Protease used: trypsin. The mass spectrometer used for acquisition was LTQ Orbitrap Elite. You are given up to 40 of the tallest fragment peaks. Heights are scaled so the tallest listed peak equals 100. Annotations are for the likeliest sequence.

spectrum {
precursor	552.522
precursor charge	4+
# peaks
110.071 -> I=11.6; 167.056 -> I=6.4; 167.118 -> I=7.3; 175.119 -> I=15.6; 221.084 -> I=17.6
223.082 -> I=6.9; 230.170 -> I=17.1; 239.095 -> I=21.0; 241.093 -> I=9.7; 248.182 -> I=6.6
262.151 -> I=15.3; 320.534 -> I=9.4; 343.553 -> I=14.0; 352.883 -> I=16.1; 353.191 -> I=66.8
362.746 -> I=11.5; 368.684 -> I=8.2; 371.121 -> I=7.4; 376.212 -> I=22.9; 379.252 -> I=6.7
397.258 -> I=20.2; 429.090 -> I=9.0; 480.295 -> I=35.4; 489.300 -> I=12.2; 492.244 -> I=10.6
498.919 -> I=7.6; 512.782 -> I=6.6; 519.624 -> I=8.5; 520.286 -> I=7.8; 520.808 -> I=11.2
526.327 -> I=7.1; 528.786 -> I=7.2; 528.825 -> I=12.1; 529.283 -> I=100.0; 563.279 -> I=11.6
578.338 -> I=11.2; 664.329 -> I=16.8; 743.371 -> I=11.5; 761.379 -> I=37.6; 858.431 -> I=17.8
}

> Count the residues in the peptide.
Residues: 15.

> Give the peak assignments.
110.071 imm(H), 175.119 y1+, 230.170 tag ion, 262.151 y2+, 362.746 b2++, 397.258 b3-H3PO4++, 492.244 y4+, 529.283 b5-H3PO4++, 563.279 y5+, 664.329 y6+, 743.371 y7-H2O+, 761.379 y7+, 858.431 y8+

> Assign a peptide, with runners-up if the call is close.
(tmt)-K(tmt)HS(ph)PS(ph)PPPPTATESR
Probability correct: 0.99

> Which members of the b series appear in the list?
b2.

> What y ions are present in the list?
y1, y2, y4, y5, y6, y7 and y8.

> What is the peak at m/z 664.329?
The m/z 664.329 peak is y6+, meaning the last 6 residues (TATESR), charge 1+.